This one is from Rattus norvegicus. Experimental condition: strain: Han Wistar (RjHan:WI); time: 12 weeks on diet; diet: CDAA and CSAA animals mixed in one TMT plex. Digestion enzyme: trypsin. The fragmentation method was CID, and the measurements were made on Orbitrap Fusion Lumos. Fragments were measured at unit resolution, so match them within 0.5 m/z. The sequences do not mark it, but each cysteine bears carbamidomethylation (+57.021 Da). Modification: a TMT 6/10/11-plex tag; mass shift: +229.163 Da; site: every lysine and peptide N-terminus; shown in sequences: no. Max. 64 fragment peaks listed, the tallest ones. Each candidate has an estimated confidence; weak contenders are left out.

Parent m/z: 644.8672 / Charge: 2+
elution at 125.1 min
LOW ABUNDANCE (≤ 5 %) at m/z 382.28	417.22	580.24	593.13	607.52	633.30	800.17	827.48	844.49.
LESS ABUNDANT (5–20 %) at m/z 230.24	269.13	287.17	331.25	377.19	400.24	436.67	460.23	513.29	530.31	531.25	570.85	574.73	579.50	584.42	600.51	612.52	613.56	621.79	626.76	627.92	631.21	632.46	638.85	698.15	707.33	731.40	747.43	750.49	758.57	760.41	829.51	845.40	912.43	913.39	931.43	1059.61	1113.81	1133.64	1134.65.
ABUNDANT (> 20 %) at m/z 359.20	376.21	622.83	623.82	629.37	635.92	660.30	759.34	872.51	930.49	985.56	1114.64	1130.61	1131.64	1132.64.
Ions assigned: 417.22 -> y_3 +LER, 530.31 -> y_4 +L, 629.37 -> y_5 +V, 758.57 -> y_6 +E, 829.51 -> y_7 +A, 930.49 -> y_8 +T, 359.20 -> b_1 +E, 460.23 -> b_2 +T, 531.25 -> b_3 +A, 660.30 -> b_4 +E, 759.34 -> b_5 +V, 872.51 -> b_6 +L, 985.56 -> b_7 +L, 1114.64 -> b_8 +E, 287.17 -> y_2-NH3, 400.24 -> y_3-NH3, 912.43 -> y_8-H2O, 913.39 -> y_8-NH3, 331.25 -> a_1, 731.40 -> a_5, 844.49 -> a_6, 635.92 -> precursor-H2O 2+, 760.41 -> b_5 isotope, 931.43 -> y_8 isotope
Call: ETAEVLLER
How sure: 0.99
Calculated mass: 1287.7237 Da
Mass error: -3.0 ppm
Explained intensity: 59%
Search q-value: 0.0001
Source protein: 3-hydroxyisobutyryl-CoA hydrolase, mitochondrial (Hibch, Q5XIE6)